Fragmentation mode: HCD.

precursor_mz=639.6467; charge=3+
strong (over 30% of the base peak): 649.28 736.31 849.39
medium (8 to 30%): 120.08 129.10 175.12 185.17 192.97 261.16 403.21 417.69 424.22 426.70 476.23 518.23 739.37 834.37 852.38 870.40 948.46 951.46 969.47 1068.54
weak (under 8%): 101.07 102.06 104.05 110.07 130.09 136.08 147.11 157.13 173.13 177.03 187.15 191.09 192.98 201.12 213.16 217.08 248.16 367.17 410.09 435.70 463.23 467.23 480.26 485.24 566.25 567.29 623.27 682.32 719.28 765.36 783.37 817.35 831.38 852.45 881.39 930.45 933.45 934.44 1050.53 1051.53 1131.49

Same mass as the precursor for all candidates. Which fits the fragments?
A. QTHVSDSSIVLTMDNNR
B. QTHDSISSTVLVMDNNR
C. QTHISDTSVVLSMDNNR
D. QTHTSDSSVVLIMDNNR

Answer: C
Matching b and y ions: 5 for A, 6 for B, 17 for C and 5 for D.

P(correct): 0.99
Fragment ions: 175.12 -> y1 | 403.21 -> y3 | 518.23 -> y4 | 649.28 -> y5 | 736.31 -> y6 | 849.39 -> y7 | 948.46 -> y8 | 367.17 -> b3 | 480.26 -> b4 | 567.29 -> b5 | 682.32 -> b6 | 783.37 -> b7 | 870.40 -> b8 | 435.70 -> b8++ | 969.47 -> b9 | 485.24 -> b9++ | 1068.54 -> b10 | 719.28 -> y6-NH3 | 831.38 -> y7-H2O | 930.45 -> y8-H2O | 463.23 -> b4-NH3 | 765.36 -> b7-H2O | 852.38 -> b8-H2O | 426.70 -> b8-H2O++ | 951.46 -> b9-H2O | 476.23 -> b9-H2O++ | 1050.53 -> b10-H2O | 101.07 -> a1 | 173.13 -> internal IS-CO | 185.17 -> internal VL-CO | 201.12 -> internal IS | 213.16 -> internal VL | 217.08 -> internal DT | 104.05 -> M immonium | 110.07 -> H immonium | 1051.53 -> b10-H2O isotope